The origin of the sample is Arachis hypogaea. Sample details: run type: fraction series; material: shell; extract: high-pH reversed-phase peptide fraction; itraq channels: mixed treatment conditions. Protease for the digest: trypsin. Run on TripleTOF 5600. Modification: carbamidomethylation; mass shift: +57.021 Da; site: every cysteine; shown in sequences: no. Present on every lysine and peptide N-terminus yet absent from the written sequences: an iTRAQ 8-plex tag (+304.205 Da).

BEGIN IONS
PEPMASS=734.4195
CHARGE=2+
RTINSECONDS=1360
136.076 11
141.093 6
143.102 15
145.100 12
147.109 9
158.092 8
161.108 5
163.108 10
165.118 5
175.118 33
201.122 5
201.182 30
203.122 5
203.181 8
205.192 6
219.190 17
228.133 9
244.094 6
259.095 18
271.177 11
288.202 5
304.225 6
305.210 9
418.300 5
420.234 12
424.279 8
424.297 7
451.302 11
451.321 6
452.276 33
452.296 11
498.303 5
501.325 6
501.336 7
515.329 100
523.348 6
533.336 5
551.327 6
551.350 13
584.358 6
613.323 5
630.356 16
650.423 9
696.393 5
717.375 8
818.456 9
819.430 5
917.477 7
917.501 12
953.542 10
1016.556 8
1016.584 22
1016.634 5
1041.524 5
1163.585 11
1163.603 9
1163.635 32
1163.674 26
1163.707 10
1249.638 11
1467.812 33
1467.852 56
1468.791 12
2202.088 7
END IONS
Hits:
1. FVVTSN[+0.9840]GAVLR (prob. 0.99)
Mods: deamidation on N6 | Calculated mass: 1466.8400 Da | Explained intensity: 51% | Bond coverage: 8 of 10 | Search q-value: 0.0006 | Residues whose order the peaks leave open: G7-V9
Labelled peaks: 175.118 [y1]; 288.202 [y2]; 515.329 [y5]; 630.356 [y6]; 717.375 [y7]; 917.501 [y9]; 1016.584 [y10]; 452.276 [b1]; 551.350 [b2]; 650.423 [b3]; 953.542 [b6]; 158.092 [y1-17]; 271.177 [y2-17]; 498.303 [y5-17]; 613.323 [y6-17]; 533.336 [b2-18]; 1163.635 [b9-17]; 424.279 [a1]; 523.348 [a2]; 1467.852 [prec]; 201.122 [VT internal]; 228.133 [GAV internal]; 244.094 [N[+0.9840]GA internal]; 305.210 [intact tag]